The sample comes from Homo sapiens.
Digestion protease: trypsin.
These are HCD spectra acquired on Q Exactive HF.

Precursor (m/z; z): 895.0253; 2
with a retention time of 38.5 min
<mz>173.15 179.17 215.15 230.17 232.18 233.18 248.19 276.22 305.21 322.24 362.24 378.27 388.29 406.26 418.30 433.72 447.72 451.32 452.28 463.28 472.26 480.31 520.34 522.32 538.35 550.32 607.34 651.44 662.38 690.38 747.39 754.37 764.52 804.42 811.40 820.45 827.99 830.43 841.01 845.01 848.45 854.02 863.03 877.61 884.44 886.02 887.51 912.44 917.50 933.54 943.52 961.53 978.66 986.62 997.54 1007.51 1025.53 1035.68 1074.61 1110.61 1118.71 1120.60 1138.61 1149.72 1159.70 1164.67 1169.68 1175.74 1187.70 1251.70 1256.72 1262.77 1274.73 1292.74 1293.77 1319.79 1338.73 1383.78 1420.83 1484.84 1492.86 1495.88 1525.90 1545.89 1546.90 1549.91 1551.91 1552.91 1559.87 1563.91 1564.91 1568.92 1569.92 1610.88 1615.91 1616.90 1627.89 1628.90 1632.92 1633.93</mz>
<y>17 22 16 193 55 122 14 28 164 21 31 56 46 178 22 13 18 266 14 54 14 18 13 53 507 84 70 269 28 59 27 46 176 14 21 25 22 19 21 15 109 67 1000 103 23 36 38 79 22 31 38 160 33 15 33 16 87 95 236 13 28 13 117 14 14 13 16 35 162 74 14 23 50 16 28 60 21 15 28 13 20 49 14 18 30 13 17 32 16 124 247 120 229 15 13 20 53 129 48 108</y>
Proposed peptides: {"[TMTpro]-TGSGM[Oxidation]GTLLISK[TMTpro]": 0.50, "[TMTpro]-TGSGM[Oxidation]GTLLLSK[TMTpro]": 0.50}
Leucine and isoleucine cannot be told apart here.
Observed mass: 1788.036 Da
Peak assignments for the first candidate:
305.21,tag ion
378.27,a1+
406.26,b1+
451.32,y1+
463.28,b2+
520.34,y2-H2O+
522.32,a3+
538.35,y2+
550.32,b3+
607.34,b4+
651.44,y3+
690.38,b5-CH4SO+
747.39,b6-CH4SO+
754.37,b5+
764.52,y4+
811.40,b6+
848.45,b7-CH4SO+
863.03,precursor-CH4SO++
877.61,y5+
884.44,a7+
886.02,precursor-H2O++
912.44,b7+
961.53,b8-CH4SO+
978.66,y6+
997.54,a8+
1007.51,b8-H2O+
1025.53,b8+
1035.68,y7+
1074.61,b9-CH4SO+
1110.61,a9+
1118.71,y8-CH4SO+
1120.60,b9-H2O+
1138.61,b9+
1175.74,y9-CH4SO+
1187.70,b10-CH4SO+
1251.70,b10+
1262.77,y10-CH4SO+
1274.73,b11-CH4SO+
1319.79,y11-CH4SO+
1338.73,b11+
1383.78,y11+